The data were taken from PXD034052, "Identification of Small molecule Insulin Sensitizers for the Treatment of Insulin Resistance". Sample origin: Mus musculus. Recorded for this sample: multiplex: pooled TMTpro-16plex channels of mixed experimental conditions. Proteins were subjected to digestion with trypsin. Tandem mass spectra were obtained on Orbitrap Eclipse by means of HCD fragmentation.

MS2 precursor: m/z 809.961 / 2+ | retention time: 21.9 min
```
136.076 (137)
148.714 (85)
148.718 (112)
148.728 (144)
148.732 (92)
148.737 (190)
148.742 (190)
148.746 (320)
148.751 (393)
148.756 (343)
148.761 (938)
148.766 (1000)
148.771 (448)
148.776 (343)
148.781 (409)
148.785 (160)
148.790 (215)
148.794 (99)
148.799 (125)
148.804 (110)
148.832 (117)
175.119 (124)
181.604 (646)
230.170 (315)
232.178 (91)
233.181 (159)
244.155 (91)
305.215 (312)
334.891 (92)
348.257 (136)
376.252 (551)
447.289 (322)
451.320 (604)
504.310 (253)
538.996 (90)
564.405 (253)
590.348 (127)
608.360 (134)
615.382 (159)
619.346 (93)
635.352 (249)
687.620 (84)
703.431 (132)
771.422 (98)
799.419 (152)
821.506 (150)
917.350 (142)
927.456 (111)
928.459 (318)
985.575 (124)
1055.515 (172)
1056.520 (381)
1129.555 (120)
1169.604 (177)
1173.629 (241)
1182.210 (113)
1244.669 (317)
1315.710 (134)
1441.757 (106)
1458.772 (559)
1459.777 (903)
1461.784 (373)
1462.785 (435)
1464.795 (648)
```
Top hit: [+304.2071]-AAGMYEQLK[+304.2071] [99%]
Modifications: a TMTpro tag on the N-terminus and a TMTpro tag on K9; Chemical formula: C60[13C]14H121N13[15N]4O20S; Share of listed intensity explained: 19%; From protein: 26S proteasome non-ATPase regulatory subunit 8 (Psmd8, Q9CX56); Order taken from the database: none
Peak identities: 136.076 (imm Y); 305.215 (intact tag); 348.257 (a_1); 376.252 (b_1); 447.289 (b_2); 451.320 (y_1); 504.310 (b_3); 564.405 (y_2); 635.352 (b_4); 821.506 (y_4); 927.456 (b_6); 1055.515 (b_7)